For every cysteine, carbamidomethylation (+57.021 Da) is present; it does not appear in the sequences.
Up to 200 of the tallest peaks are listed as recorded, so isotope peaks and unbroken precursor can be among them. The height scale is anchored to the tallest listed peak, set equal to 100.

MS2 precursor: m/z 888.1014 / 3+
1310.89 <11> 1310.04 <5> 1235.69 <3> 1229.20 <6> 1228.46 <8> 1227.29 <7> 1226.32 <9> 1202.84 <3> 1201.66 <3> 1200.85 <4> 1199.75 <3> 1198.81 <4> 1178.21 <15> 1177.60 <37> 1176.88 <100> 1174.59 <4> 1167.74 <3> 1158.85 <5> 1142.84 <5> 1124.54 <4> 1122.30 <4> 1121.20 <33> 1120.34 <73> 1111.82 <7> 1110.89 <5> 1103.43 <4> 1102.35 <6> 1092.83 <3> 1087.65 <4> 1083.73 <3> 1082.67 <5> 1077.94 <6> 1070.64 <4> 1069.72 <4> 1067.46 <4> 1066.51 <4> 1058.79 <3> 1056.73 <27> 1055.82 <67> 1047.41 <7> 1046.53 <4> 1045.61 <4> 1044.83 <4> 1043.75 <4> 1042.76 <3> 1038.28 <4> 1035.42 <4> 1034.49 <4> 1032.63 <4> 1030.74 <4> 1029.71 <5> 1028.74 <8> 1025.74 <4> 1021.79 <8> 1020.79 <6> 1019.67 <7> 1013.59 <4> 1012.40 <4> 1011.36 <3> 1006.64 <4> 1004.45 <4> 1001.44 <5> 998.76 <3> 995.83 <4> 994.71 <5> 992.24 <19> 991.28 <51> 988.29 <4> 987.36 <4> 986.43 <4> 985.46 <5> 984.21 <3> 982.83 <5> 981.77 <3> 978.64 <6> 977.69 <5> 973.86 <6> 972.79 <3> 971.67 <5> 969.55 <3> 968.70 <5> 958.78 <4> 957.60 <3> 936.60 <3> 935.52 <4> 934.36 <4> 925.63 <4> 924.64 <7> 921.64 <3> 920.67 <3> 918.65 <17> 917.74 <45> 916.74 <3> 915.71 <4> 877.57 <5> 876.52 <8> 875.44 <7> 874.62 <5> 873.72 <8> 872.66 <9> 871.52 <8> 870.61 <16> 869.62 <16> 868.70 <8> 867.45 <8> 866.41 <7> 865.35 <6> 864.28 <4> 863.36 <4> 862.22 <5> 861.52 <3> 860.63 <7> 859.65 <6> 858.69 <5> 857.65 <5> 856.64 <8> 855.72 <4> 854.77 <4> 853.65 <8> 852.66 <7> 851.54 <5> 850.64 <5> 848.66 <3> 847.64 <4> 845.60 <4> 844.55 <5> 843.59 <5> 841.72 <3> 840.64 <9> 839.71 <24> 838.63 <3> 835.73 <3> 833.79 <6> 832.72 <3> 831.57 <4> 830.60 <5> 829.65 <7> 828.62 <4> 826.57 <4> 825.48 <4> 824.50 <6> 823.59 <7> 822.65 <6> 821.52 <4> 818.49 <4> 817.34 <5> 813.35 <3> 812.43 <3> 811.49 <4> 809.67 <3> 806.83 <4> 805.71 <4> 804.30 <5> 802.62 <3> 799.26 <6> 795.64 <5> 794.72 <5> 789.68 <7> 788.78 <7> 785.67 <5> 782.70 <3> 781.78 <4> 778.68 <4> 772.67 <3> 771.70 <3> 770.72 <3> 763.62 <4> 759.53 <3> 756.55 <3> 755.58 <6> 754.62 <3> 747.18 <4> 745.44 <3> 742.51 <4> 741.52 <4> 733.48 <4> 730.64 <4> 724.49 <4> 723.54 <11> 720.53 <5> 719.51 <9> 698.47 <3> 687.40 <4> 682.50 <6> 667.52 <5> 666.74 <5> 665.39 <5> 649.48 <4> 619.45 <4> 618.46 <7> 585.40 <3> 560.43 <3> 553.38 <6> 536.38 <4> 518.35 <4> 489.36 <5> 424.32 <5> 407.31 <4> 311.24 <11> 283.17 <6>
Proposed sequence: (+26.02)-QGVLEEFGVTMIGATADAIDKAEDR (75%)
Ions assigned: b3 = 311.24 | b5 = 553.38 | y14^2 = 723.54 | y16^2 = 839.71 | y18^2 = 917.74 | b9 = 985.46 | y19^2 = 991.28 | y20^2 = 1055.82 | y21^2 = 1120.34 | y22^2 = 1176.88 | b23-18^2 = 1178.21 | y23^2 = 1226.32

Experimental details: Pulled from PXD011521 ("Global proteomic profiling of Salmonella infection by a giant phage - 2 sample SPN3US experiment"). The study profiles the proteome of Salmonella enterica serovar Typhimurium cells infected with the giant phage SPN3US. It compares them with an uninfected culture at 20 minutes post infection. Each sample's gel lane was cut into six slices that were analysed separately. enzyme=trypsin. Instrument | LTQ Orbitrap Velos. Fragment masses are of low resolution, good to about 0.5 m/z.